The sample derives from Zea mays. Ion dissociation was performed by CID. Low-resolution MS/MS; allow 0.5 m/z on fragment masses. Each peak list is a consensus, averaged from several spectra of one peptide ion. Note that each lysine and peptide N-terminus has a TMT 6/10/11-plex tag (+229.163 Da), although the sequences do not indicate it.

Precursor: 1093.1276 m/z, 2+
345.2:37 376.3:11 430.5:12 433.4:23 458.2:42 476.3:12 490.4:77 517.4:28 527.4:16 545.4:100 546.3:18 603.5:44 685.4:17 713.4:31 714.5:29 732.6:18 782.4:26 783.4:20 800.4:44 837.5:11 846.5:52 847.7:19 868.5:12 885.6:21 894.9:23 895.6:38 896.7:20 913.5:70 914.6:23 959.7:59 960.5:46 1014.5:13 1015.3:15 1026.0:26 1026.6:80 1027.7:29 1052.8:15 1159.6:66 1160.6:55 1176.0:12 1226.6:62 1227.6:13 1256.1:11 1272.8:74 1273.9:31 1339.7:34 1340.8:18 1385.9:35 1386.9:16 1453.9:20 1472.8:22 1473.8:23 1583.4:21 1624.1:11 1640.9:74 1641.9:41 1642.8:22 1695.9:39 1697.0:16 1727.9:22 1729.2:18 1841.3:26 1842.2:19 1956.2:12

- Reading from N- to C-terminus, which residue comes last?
  K (lysine).

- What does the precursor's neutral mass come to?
  By the relation M = (m/z − 1.00728) × 2, M is 2184.241 Da.

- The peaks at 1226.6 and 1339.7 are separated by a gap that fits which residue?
  The spacing comes out at 113.1. That corresponds to leucine or isoleucine (L/I), residue mass 113.1.

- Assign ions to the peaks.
  376.3	y1
433.4	y2
490.4	y3
603.5	y4
732.6	y5
846.5	y6
959.7	y7
1159.6	y9
1272.8	y10
1385.9	y11
1472.8	y12
1640.9	y14
1727.9	y15
1841.3	y16
345.2	b1
458.2	b2
545.4	b3
713.4	b5
800.4	b6
913.5	b7
1026.6	b8
1226.6	b10
1339.7	b11
1453.9	b12
1695.9	b14
527.4	b3-H2O
782.4	b6-H2O
895.6	b7-H2O
430.5	a2
517.4	a3
685.4	a5
885.6	a7
546.3	b3 13C
847.7	y6 13C
896.7	b7-H2O 13C
914.6	b7 13C
960.5	y7 13C
1027.7	b8 13C
1160.6	y9 13C
1227.6	b10 13C
1273.9	y10 13C
1340.8	b11 13C
1386.9	y11 13C
1473.8	y12 13C
1641.9	y14 13C
1697.0	b14 13C
1842.2	y16 13C

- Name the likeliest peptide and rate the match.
  DLSPASLLAELNEIGGK
Conf.: 0.99

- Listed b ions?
  b1, b2, b3, b5, b6, b7, b8, b10, b11, b12 and b14.

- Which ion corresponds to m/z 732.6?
  It is y5 at m/z 732.6: the last 5 residues (EIGGK), charge 1+.